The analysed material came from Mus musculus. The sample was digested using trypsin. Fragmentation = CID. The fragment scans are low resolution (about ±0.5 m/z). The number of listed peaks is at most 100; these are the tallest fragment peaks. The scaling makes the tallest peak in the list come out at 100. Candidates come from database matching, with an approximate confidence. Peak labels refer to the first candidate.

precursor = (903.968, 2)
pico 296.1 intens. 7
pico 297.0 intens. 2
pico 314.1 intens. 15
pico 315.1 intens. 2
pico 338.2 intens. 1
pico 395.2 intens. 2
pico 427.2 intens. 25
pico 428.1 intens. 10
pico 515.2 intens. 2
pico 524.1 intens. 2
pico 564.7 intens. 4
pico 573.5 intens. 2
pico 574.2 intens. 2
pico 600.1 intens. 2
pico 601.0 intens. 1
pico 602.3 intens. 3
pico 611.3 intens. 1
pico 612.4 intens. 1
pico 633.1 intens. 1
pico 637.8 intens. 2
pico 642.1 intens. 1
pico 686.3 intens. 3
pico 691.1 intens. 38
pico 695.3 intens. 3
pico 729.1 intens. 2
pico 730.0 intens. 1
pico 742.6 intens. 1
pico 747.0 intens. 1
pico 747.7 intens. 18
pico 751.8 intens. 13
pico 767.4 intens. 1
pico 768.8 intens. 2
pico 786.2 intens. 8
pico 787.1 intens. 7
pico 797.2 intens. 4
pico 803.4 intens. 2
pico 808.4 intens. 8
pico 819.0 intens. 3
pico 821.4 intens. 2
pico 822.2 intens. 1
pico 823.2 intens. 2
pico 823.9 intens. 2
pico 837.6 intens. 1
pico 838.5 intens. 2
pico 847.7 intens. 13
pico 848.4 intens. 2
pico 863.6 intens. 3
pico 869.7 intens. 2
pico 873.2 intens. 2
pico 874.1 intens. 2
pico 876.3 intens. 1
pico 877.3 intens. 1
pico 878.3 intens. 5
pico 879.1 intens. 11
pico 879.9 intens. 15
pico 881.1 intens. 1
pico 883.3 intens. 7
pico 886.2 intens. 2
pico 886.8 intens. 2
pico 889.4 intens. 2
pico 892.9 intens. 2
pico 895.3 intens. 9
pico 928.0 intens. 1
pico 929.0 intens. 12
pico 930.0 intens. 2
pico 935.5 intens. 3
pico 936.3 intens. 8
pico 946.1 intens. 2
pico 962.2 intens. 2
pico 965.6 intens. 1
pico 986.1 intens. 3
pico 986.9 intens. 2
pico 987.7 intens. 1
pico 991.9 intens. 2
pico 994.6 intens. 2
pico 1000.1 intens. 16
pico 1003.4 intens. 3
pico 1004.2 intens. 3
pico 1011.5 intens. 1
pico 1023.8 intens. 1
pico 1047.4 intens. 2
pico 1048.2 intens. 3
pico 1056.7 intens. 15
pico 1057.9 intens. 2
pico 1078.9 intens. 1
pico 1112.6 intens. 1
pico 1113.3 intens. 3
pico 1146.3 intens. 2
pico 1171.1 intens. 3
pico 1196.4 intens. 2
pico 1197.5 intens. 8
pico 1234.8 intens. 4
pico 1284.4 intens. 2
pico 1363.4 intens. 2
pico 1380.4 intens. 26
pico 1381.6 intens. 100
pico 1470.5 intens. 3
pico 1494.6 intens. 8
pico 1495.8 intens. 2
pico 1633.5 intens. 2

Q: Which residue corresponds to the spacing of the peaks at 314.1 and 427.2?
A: Observed 113.1, residue mass 113.1, matched to leucine or isoleucine (L/I).

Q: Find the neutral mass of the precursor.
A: 1805.921 Da; that is (m/z − 1.00728) times 2.

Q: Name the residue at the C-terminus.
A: Arginine [R].

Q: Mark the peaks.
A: [(786.2, "y6"), (1380.4, "y12"), (691.1, "y12++"), (747.7, "y13++"), (797.2, "y14++"), (847.7, "y15++"), (314.1, "b3"), (427.2, "b4"), (1363.4, "y12-NH3"), (296.1, "b3-H2O"), (1003.4, "b10-H2O")]

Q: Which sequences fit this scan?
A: (+42.01)-ATVIPSPLSLGEDFYR
Estimated confidence: 99%

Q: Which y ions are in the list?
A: y6, y12, y13, y14 and y15.

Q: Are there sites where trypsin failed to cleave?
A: None present.

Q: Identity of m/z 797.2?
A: m/z 797.2 is y14++: the last 14 residues (VIPSPLSLGEDFYR), charge 2+.